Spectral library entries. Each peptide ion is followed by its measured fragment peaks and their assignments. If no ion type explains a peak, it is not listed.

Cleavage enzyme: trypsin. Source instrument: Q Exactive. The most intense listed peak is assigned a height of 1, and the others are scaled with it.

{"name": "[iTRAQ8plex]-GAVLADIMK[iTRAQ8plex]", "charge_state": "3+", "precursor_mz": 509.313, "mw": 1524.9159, "peak_list": {"104.05": [0.169, "immonium M"], "157.13": [0.025, "LA-CO internal"], "185.13": [0.070, "LA internal"], "201.12": [0.134, "DI-CO internal"], "213.16": [0.019, "VL internal"], "229.12": [0.018, "DI internal"], "291.68": [0.021, "y2^2"], "300.16": [0.142, "LAD internal"], "305.21": [0.119, "whole tag"], "362.23": [0.166, "b1"], "405.27": [0.127, "a2"], "433.27": [0.651, "b2"], "451.32": [0.635, "y1"], "504.34": [0.147, "a3"], "532.34": [1.000, "b3"], "582.36": [0.475, "y2"], "617.43": [0.019, "a4"], "645.42": [0.310, "b4"], "695.44": [0.055, "y3"], "716.46": [0.075, "b5"], "810.47": [0.041, "y4"], "831.49": [0.553, "b6"], "881.50": [0.045, "y5"]}}
Confidence in the match: 0.99

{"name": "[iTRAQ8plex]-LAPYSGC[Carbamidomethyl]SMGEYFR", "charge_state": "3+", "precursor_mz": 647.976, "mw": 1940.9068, "peak_list": {"104.05": [0.086, "immonium M"], "133.04": [0.139, "immonium C(cam)"], "136.08": [0.336, "immonium Y"], "158.09": [0.035, "y1-NH3"], "175.12": [0.238, "y1"], "187.07": [0.033, "GE internal"], "233.13": [0.164, "PY-CO internal"], "261.12": [0.037, "PY internal"], "305.16": [0.037, "y2-NH3"], "305.21": [0.185, "whole tag"], "322.19": [0.031, "y2"], "390.30": [0.064, "a1"], "418.29": [0.765, "b1"], "461.33": [0.078, "a2"], "485.25": [0.115, "y3"], "489.33": [1.000, "b2"], "614.29": [0.039, "y4"], "671.31": [0.387, "y5"], "721.45": [0.033, "a4"], "749.45": [0.040, "b4"], "802.35": [0.146, "y6"], "889.39": [0.247, "y7"], "1049.41": [0.040, "y8"], "1106.44": [0.035, "y9"], "1107.43": [0.037, "y9+i"], "1193.46": [0.101, "y10"]}}
Confidence in the match: 0.99

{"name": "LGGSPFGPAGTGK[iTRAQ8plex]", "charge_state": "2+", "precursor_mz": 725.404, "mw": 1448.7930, "peak_list": {"171.11": [0.223, "b2"], "202.08": [0.098, "GGS internal"], "226.12": [0.215, "GPA internal"], "228.13": [0.301, "b3"], "287.17": [0.121, "a4"], "297.15": [0.263, "b4-H2O"], "302.15": [0.452, "PFG internal"], "305.21": [0.516, "whole tag"], "315.16": [0.120, "b4"], "327.16": [0.096, "PAGT internal"], "408.75": [0.088, "y6-H2O^2"], "417.75": [0.251, "y6^2"], "437.26": [0.204, "y7-H2O^2"], "446.26": [0.255, "y7^2"], "451.31": [0.702, "y1"], "508.34": [0.560, "y2"], "568.32": [0.576, "y9^2"], "598.29": [0.102, "b7-H2O"], "609.38": [0.286, "y3"], "666.40": [0.827, "y4"], "737.44": [0.255, "y5"], "834.50": [0.795, "y6"], "891.51": [1.000, "y7"], "1135.63": [0.123, "y9"]}}
Confidence in the match: 0.99

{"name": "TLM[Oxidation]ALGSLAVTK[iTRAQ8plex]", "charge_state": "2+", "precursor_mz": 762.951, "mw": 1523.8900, "peak_list": {"185.13": [0.052, "AL internal"], "187.14": [0.498, "a2"], "191.08": [0.336, "M[Oxidation]A-CO internal"], "215.14": [0.195, "b2"], "219.08": [0.546, "M[Oxidation]A internal"], "261.13": [0.155, "LM[Oxidation] internal"], "305.21": [0.153, "whole tag"], "329.18": [0.071, "ALGS internal"], "332.16": [0.486, "LM[Oxidation]A internal"], "344.16": [0.126, "b3-H2O"], "362.17": [0.589, "b3"], "389.18": [0.057, "M[Oxidation]ALG internal"], "405.21": [0.054, "a4"], "415.20": [0.207, "b4-H2O"], "433.21": [0.554, "b4"], "451.31": [0.664, "y1"], "518.29": [0.122, "a5"], "528.29": [0.062, "b5-H2O"], "546.29": [0.063, "b5"], "552.36": [1.000, "y2"], "585.30": [0.064, "b6-H2O"], "651.43": [0.548, "y3"], "722.47": [0.979, "y4"], "785.43": [0.047, "b8-H2O"], "835.56": [0.269, "y5"], "922.58": [0.180, "y6"], "979.60": [0.825, "y7"], "1092.68": [0.196, "y8"], "1163.73": [0.155, "y9"]}}
Confidence in the match: 0.99